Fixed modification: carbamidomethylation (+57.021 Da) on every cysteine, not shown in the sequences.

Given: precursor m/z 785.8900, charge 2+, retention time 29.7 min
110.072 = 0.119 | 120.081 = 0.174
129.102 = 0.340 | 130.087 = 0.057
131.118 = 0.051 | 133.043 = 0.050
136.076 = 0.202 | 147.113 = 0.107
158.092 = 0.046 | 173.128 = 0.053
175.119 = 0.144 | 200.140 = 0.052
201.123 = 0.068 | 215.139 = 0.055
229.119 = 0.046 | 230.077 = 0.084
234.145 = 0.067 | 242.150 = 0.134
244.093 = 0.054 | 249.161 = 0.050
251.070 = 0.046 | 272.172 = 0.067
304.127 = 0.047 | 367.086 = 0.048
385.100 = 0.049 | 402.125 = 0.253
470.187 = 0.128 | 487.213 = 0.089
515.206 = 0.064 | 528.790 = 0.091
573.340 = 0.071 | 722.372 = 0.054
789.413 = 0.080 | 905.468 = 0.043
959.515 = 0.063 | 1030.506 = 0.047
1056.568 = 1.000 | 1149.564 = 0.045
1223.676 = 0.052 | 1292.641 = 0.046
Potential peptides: {"GDNDIPGLTDTTVPR": 0.99}
Theoretical neutral mass: 1569.7635 Da; Precursor error: +1.3 ppm; Intensity explained: 54%; Backbone bonds with an ion: 7 of 14; Order not shown by the fragments: G1-D4, G7-L8, T9-D10, T11-V13
Ion assignments:
m/z 1056.568: y10
m/z 402.125: b4
m/z 175.119: y1
m/z 528.790: y10++
m/z 487.213: a5
m/z 230.077: DN internal
m/z 789.413: y7
m/z 573.340: y5
m/z 201.123: TV internal
m/z 272.172: y2
m/z 515.206: b5
m/z 959.515: y9
m/z 215.139: LT internal
m/z 173.128: TV-CO internal
m/z 385.100: b4-NH3
m/z 158.092: y1-NH3
m/z 229.119: DI internal

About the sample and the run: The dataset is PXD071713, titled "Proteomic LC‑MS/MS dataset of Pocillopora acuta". Origin (species): Pocillopora acuta. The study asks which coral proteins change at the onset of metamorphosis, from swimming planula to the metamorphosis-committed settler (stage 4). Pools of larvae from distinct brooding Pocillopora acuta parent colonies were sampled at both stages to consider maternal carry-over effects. Sample conditions: material: whole larvae (pool of 10); time: planula larva. Proteins were subjected to digestion with trypsin. Precursors were fragmented using HCD; instrument: Q Exactive HF.